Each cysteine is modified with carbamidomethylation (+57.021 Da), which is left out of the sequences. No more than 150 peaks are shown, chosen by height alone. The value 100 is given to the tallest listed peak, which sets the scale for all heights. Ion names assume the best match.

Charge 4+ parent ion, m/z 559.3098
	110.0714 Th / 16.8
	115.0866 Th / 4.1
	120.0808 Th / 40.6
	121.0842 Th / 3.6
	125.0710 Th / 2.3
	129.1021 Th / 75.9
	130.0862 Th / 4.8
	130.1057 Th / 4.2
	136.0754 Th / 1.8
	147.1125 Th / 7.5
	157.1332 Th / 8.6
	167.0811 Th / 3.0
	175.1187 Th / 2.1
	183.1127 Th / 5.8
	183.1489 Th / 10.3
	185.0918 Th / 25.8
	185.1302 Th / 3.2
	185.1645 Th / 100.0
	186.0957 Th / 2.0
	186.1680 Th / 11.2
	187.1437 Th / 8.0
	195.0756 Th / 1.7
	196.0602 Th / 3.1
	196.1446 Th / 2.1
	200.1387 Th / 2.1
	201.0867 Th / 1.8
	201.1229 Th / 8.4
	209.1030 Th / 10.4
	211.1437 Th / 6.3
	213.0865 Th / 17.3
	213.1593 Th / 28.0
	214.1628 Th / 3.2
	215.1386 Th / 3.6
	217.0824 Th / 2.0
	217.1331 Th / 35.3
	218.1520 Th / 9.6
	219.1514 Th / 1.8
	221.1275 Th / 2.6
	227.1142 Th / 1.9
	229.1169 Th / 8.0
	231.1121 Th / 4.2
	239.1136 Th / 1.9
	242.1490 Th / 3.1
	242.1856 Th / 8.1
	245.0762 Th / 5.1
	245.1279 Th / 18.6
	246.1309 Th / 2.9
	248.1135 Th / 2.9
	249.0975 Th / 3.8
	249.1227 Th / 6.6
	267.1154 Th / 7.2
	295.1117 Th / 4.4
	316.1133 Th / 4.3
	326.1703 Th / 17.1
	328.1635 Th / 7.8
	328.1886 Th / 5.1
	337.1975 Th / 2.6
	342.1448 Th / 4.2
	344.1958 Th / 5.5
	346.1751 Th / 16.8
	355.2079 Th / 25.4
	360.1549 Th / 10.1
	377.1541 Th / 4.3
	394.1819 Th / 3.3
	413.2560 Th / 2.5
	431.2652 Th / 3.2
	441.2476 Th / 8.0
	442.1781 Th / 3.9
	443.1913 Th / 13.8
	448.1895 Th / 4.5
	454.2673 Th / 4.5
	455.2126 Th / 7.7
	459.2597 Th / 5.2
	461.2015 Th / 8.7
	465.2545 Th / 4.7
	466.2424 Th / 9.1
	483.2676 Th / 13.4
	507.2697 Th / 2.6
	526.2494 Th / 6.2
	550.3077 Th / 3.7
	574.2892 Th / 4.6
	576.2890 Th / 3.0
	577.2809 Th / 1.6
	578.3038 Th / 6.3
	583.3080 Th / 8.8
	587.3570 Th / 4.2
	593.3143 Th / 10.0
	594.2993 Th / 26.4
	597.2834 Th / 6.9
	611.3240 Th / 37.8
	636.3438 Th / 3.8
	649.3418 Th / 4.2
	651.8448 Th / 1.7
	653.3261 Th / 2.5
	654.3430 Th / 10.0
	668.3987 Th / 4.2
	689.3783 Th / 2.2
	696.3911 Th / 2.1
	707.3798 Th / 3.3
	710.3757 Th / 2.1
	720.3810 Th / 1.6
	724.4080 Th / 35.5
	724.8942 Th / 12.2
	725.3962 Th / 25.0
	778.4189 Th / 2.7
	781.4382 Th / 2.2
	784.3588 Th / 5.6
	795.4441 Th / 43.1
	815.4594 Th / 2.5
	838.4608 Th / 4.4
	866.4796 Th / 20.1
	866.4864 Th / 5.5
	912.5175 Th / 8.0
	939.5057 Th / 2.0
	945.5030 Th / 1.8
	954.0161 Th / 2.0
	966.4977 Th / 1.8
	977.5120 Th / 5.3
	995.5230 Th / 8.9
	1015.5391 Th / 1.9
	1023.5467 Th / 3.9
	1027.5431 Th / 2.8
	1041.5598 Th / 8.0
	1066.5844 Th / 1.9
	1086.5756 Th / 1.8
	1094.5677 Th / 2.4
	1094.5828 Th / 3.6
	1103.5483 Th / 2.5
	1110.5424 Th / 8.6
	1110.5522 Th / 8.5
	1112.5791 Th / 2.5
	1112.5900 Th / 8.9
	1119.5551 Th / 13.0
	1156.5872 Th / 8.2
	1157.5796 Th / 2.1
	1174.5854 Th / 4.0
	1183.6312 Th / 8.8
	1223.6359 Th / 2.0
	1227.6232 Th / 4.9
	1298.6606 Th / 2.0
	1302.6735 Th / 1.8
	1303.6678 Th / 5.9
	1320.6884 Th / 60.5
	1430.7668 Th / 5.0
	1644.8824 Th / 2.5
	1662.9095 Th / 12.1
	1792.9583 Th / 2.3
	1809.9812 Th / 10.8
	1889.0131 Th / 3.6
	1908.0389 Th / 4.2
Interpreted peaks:
mz,ion
147.1125,y1
218.1520,y2
355.2079,y3
483.2676,y4
611.3240,y5
724.4080,y6
795.4441,y7
866.4864,y8
995.5230,y9
1110.5522,y10
1223.6359,y11
1320.6884,y12
724.8942,y13²⁺
781.4382,y14²⁺
1662.9095,y15
1809.9812,y16
954.0161,y17²⁺
636.3438,y17³⁺
213.1593,b2
328.1886,b3
129.1021,y1-H2O
130.0862,y1-NH3
200.1387,y2-H2O
201.1229,y2-NH3
337.1975,y3-H2O
465.2545,y4-H2O
466.2424,y4-NH3
594.2993,y5-NH3
707.3798,y6-NH3
778.4189,y7-NH3
977.5120,y9-H2O
1302.6735,y12-H2O
1303.6678,y12-NH3
651.8448,y12-H2O²⁺
1430.7668,y13-H2O
1792.9583,y16-NH3
1889.0131,y17-H2O
945.5030,y17-NH3²⁺
185.1645,a2
183.1489,PL-CO internal
185.0918,DP-CO internal
187.1437,TI-CO internal
201.0867,EA internal
209.1030,HA internal
211.1437,PL internal
213.0865,DP internal
215.1386,TI internal
217.0824,DE-CO internal
217.1331,PF-CO internal
221.1275,FT-CO internal
229.1169,LD internal
231.1121,FT-H2O internal
242.1490,IQ internal
242.1856,IK internal
245.0762,DE internal
245.1279,PF internal
249.1227,FT internal
316.1133,DEA internal
326.1703,LDP internal
328.1635,PFT-H2O internal
346.1751,PFT internal
360.1549,DPF internal
394.1819,QQH internal
441.2476,AIQQ internal
454.2673,KPLD internal
455.2126,PLDE internal
459.2597,PFTI internal
461.2015,DPFT internal
507.2697,IQQH internal
526.2494,PLDEA internal
587.3570,PFTIK internal
597.2834,PLDEAA internal
110.0714,imm H
120.0808,imm F
121.0842,imm F 13C
130.1057,y1-H2O 13C
186.0957,DP-CO internal 13C
186.1680,a2 13C
214.1628,b2 13C
246.1309,PF internal 13C
Peptide: VLDPFTIKPLDEAAIQQHAK - 99%
Modified residues: none; Molecular formula: C102H164N26O30; Calculated monoisotopic mass: 2233.2107 Da; Error: -0.3 ppm; Explained intensity: 74%; Bond coverage: 18 of 19; Neutral mass: 2233.210 Da; Stretches of unproven order: V1-L2

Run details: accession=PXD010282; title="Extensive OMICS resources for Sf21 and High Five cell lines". The study's record names Spodoptera frugiperda and Trichoplusia ni. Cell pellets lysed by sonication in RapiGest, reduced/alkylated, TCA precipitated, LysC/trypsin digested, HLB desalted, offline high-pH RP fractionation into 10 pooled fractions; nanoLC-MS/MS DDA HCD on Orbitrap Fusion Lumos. The sample: strain: Sf21; material: cells; extract: tryptic peptides, high pH reversed-phase prefractionated; method: MaxQuant Andromeda peak list, HCD FTMS. For digestion, trypsin was used. Note that fragments of known charge are reported as if singly charged.